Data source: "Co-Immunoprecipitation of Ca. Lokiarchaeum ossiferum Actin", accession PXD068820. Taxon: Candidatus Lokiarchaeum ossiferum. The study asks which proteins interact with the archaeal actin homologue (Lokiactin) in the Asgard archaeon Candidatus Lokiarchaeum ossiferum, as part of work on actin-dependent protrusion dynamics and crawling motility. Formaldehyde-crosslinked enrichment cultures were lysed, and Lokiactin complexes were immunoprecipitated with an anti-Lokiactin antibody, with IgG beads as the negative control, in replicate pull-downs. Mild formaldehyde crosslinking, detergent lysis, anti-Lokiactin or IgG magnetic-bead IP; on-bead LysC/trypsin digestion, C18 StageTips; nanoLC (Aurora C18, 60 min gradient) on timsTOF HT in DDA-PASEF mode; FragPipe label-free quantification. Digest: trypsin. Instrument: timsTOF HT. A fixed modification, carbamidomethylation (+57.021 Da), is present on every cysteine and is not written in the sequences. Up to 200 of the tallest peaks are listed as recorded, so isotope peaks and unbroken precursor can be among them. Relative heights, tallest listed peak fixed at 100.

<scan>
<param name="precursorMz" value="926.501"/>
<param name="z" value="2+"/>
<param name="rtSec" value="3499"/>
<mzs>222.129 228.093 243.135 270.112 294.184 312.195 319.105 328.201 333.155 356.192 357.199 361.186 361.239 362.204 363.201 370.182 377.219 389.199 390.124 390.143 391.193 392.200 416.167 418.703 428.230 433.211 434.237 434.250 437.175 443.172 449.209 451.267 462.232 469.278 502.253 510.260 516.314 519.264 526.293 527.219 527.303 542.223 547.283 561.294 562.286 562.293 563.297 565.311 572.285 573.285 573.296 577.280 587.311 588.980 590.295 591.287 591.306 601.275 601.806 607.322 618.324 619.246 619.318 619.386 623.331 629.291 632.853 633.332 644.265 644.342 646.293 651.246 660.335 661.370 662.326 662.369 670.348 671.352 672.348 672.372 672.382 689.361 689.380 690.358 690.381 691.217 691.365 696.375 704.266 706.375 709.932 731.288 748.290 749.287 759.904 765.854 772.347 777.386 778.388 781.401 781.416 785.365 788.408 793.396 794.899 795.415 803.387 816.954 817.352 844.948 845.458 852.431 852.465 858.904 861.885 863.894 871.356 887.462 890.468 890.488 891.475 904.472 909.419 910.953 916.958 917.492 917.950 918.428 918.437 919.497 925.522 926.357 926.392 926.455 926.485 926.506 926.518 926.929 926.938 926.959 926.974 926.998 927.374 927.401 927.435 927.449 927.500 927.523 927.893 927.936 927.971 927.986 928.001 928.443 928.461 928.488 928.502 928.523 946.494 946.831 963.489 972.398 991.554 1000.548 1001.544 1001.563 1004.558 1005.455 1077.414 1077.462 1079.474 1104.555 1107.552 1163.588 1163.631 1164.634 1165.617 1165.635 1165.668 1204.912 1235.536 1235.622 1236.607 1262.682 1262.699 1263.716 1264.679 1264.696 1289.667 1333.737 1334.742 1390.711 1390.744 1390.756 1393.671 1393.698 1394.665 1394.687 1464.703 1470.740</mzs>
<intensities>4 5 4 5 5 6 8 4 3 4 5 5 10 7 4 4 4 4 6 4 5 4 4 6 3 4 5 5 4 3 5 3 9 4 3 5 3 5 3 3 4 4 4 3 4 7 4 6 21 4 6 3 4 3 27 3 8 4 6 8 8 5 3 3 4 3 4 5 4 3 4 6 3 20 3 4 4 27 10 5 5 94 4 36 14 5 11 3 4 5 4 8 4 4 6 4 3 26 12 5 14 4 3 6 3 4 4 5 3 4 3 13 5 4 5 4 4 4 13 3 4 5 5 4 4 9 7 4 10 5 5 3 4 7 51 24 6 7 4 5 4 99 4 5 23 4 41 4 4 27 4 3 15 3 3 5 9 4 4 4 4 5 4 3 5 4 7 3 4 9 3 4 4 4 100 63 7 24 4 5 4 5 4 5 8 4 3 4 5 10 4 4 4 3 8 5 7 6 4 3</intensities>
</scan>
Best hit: YGLGAGAVPTIAGTFDLTK 99%
Molecular formula: C85H134N20O26
Calculated monoisotopic mass: 1850.9778 Da
Explained intensity: 34%
Bonds covered: 12 of 18
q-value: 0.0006
Organism: Candidatus Lokiarchaeum
Order taken from the database: G2-L3, P9-T10, G13-T14, F15-D16, L17-K19
Annotation: 361.24: y3 | 363.20: a4 | 391.19: b4 | 434.24: a5 | 462.23: b5 | 519.26: b6 | 572.29: b7-18 | 573.29: b7-18 13C | 590.30: b7 | 623.33: y5 | 661.37: a8 | 662.37: a8 13C | 671.35: b8-18 | 689.36: b8 | 690.36: b8 13C | 691.37: b8 13C2 | 706.38: y6-18 | 759.90: y16^2+ | 781.42: y7 | 844.95: y18^2+ | 852.43: y8 | 887.46: b10 | 917.49: prec-18^2+ | 1000.55: b11 | 1163.63: y11 | 1164.63: y11 13C | 1165.64: y11 13C2 | 1262.70: y12 | 1333.74: y13 | 1334.74: y13 13C | 1390.74: y14